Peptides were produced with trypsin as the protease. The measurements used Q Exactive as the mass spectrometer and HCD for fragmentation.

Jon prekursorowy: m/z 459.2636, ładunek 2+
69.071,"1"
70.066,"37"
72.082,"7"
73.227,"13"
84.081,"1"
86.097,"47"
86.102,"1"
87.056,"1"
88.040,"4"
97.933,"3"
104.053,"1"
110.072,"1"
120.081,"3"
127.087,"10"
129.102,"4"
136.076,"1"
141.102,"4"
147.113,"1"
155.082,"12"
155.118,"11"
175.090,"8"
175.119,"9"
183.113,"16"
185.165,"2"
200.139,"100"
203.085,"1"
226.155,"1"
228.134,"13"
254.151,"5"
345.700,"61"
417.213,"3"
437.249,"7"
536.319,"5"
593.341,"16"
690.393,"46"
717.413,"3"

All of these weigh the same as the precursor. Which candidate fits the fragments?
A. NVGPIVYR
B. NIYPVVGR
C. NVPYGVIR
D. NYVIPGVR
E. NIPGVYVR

Answer: E
Series b and y, matched ions: 2 for A, 4 for B, 1 for C, 1 for D and 7 for E.

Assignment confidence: 99%
Identified fragments:
200.139 → a2
345.700 → y6^2
86.097 → Imm-L/I
690.393 → y6
70.066 → Imm-P
593.341 → y5
228.134 → b2
155.082 → int. PG
127.087 → int. PG-CO
175.119 → y1
72.082 → Imm-V
437.249 → y3
254.151 → int. PGV
536.319 → y4
417.213 → int. PGVY
87.056 → a1
136.076 → Imm-Y